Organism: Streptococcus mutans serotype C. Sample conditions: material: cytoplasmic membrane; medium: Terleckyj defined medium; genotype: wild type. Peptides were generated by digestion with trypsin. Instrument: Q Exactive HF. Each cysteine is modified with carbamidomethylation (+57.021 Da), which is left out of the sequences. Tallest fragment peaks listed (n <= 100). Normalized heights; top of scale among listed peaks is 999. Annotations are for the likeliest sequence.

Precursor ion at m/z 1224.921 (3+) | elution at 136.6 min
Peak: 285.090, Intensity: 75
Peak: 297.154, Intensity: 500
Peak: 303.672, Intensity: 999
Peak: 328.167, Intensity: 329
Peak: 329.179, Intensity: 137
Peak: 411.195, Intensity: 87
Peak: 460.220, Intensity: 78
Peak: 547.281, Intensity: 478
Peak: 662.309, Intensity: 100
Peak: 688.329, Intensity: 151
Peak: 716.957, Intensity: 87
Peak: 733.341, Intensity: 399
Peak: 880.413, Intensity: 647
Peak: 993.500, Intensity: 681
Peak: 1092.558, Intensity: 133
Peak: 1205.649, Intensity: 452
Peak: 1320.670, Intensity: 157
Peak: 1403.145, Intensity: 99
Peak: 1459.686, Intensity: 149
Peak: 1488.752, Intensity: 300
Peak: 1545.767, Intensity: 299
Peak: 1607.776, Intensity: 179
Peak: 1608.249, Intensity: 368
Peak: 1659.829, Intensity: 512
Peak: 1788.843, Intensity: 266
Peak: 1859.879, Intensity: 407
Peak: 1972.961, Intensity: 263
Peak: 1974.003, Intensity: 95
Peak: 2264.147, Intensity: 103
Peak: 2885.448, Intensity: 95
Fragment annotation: y4 (547.281) | y5 (662.309) | y6 (733.341) | y7 (880.413) | y8 (993.500) | y9 (1092.558) | y10 (1205.649) | y11 (1320.670) | y13 (1488.752) | y14 (1545.767) | y15 (1659.829) | y16 (1788.843) | y17 (1859.879) | y18 (1972.961) | y21 (2264.147) | b4 (460.220) | b3-H2O (328.167) | internal PAQ (297.154) | internal TIN (329.179) | internal NPAQ (411.195) | internal PAQLYD (688.329)
Putative IDs:
1) MTINPAQLYDFDAGYLAENGPADLVIFADKEDR (99%)
Elemental formula: C164H246N40O54S
Intensity explained: 75%
Backbone bonds with an ion: 16 of 32
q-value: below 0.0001
Organism: Streptococcus mutans
Measured neutral mass: 3671.741 Da